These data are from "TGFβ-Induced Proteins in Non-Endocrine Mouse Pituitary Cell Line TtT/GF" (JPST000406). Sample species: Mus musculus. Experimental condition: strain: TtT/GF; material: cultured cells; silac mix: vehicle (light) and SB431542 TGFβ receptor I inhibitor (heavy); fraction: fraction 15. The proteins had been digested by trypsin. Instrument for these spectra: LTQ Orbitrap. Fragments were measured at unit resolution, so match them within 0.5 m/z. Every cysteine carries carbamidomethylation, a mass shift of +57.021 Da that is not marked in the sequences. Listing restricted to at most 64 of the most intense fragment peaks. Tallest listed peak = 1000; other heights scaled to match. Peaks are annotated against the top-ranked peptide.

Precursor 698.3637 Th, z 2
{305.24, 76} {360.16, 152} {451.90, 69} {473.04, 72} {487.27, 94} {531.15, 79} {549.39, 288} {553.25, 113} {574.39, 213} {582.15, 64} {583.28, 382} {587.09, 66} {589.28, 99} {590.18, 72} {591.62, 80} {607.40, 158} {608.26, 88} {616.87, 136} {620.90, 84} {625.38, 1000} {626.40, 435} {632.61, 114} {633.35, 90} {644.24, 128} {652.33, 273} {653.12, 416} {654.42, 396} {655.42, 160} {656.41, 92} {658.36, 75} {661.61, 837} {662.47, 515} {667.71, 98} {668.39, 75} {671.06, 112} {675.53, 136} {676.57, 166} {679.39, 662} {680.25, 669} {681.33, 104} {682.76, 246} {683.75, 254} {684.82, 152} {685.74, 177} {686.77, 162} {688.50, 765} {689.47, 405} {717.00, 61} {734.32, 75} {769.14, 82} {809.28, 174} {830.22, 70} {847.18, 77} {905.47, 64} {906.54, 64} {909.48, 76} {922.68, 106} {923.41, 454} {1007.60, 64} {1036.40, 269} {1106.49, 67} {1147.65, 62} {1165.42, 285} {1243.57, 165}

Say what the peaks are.
mz,ion
549.39,y4
809.28,y6 +FL
923.41,y7 +N
1036.40,y8 +I
1165.42,y9 +E
583.28,y9++
360.16,b3 +MVE
473.04,b4 +I
587.09,b5 +N
734.32,b6 +F
847.18,b7 +L
1007.60,b8 +C
1106.49,b9 +V
1243.57,b10 +H
531.15,y4-H2O
905.47,y7-H2O
906.54,y7-NH3
1147.65,y9-H2O
574.39,y9-H2O++
830.22,b7-NH3

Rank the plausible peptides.
MVEINFLCVHK[Label:13C(6)]
Assignment confidence: very high

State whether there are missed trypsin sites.
Zero missed sites.

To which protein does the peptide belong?
Glycylpeptide N-tetradecanoyltransferase 1 (Nmt1, O70310), residues 242 to 252 (shared; other genes: 1).

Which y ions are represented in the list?
y4, y6, y7, y8 and y9.